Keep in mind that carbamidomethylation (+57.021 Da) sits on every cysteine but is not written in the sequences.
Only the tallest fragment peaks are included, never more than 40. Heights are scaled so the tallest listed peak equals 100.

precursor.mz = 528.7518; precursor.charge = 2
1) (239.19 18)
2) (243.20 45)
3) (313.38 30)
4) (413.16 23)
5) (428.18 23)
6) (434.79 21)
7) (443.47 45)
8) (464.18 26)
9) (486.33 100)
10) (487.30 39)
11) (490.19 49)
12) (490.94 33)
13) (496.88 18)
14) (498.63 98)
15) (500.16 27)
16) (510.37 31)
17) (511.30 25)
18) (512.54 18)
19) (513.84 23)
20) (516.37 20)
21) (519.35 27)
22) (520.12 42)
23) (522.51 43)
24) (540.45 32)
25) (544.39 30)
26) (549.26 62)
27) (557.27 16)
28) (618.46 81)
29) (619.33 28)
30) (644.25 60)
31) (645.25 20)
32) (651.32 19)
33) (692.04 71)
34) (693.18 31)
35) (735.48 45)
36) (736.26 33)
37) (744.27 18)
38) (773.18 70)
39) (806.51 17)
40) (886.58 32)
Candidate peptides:
  GLLESEDCK[+6.0201] [0.99]
Modified residues: a heavy SILAC label on K9; Formula: C36[13C]6H71N11O18S; Calculated monoisotopic mass: 1055.4901 Da; Mass error: -1.0 ppm; Share of listed intensity explained: 26%; Cleavages seen: 6 of 8; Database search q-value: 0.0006; Order taken from the database: G1-L2, C8-K9
Fragment assignments: y_6 = 773.18, y_5 = 644.25, parent-H2O 2+ = 520.12, y_7 = 886.58, y_2 = 313.38, b_5 = 500.16, b_4 = 413.16, y_3 = 428.18, y_7-H2O 2+ = 434.79, y_5 isotope = 645.25, b_7 = 744.27, y_4 = 557.27

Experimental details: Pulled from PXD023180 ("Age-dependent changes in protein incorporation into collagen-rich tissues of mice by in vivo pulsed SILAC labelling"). Sample: Mus musculus. For digestion, trypsin was used. The experiment used CID for fragmentation. Expect fragment mass errors of up to 0.5 m/z.